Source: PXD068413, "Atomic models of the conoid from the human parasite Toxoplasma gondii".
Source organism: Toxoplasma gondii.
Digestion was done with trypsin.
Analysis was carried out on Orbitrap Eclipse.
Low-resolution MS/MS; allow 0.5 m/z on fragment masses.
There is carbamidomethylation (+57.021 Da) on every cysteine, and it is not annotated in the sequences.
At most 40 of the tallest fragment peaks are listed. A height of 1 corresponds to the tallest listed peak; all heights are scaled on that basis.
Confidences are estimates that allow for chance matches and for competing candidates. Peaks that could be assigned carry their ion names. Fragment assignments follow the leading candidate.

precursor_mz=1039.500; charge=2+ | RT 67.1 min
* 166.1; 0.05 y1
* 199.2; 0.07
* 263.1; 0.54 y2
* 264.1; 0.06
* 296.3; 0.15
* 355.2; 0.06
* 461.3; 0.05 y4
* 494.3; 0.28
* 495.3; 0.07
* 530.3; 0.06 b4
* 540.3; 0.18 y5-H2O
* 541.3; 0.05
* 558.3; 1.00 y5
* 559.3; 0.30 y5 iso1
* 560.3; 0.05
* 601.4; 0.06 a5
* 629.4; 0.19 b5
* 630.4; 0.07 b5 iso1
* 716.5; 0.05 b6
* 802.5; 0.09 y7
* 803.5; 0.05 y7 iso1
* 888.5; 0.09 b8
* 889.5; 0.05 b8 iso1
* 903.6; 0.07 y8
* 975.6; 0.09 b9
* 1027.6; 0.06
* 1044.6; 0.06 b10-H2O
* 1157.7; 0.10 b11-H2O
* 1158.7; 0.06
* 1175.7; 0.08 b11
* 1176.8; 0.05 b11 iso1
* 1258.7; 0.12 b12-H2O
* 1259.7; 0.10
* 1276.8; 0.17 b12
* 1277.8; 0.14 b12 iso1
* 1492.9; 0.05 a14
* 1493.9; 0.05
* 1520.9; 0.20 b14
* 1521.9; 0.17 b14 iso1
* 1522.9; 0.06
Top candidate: YQTHVSTASSLTPFPPTPM[+15.9949]
Est. probability: 99%
PTMs: oxidation on M19 | Share of listed intensity explained: 79% | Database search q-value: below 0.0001 | From protein: Alveolin domain containing intermediate filament IMC8 (ALV10, A0A125YGA3)